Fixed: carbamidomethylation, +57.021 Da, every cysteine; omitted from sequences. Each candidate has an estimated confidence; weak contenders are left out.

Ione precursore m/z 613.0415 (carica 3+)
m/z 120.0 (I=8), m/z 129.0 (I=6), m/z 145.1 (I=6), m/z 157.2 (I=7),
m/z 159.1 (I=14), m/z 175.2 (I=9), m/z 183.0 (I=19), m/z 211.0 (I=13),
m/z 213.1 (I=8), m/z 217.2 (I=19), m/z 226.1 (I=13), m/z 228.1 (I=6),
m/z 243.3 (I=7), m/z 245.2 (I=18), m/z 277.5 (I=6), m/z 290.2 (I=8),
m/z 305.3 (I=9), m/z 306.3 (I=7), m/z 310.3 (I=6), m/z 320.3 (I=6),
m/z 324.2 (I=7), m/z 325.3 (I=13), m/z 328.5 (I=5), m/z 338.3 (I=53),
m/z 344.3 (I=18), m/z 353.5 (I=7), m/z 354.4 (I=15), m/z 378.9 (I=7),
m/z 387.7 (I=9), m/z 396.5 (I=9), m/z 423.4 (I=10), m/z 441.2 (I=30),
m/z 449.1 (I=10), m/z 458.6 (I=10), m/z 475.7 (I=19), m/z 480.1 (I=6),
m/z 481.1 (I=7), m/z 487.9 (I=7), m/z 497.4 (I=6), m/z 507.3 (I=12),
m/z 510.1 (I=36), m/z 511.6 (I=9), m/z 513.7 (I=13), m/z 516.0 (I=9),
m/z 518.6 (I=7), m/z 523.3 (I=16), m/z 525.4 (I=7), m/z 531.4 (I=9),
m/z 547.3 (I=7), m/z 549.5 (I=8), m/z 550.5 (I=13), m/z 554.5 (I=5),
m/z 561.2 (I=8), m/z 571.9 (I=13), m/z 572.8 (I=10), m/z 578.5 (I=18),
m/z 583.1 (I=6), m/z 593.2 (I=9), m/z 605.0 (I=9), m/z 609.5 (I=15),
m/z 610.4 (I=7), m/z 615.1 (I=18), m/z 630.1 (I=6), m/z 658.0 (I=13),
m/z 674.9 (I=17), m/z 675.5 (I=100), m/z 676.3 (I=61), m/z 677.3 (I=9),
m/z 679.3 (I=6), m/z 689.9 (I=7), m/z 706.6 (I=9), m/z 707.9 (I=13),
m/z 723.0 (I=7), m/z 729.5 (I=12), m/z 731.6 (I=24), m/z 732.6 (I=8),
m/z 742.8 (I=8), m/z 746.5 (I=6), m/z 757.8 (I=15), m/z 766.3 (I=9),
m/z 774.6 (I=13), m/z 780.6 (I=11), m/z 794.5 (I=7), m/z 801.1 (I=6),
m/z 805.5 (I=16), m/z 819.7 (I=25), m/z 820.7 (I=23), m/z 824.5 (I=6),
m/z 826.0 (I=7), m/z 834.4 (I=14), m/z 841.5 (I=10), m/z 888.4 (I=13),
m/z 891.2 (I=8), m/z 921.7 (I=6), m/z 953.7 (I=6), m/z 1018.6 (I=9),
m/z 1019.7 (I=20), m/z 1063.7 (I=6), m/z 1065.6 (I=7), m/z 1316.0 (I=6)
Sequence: LPLVVSPLPFVPAGFKR, 0.99
PTMs: none
Molecular formula: C91H145N21O19
Theoretical neutral mass: 1836.1026 Da
Precursor mass error: +0.1 ppm
Explained intensity: 32%
Bond coverage: 12 of 16
Protein match: aminomethyltransferase (gcvT, A0A2N9AXB7)
Protein positions: 375-391
Organism: Methylorubrum extorquens
Residues the ladder does not order: L1-L3, G14-K16
Ion assignments:
- 157.2: y1-H2O
- 175.2: y1
- 324.2: b3
- 338.3: y6^2
- 423.4: b4
- 507.3: y4
- 510.1: y9^2
- 578.5: y5
- 609.5: b6
- 610.4: b6 isotope
- 615.1: y11^2
- 675.5: y6
- 706.6: b7
- 707.9: y13^2
- 757.8: y14^2
- 774.6: y7
- 819.7: b8
- 921.7: y8
- 1018.6: y9
- 1063.7: b10
- 1316.0: y12

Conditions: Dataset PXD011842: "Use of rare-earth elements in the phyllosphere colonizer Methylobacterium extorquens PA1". In terms of species, the sample is from Methylorubrum extorquens PA1. Experimental condition: strain: PA1; material: bacterial cells. Peptides were generated by digestion with trypsin. Note that the data were acquired on Orbitrap Fusion with HCD fragmentation. Fragments were measured at unit resolution, so match them within 0.5 m/z.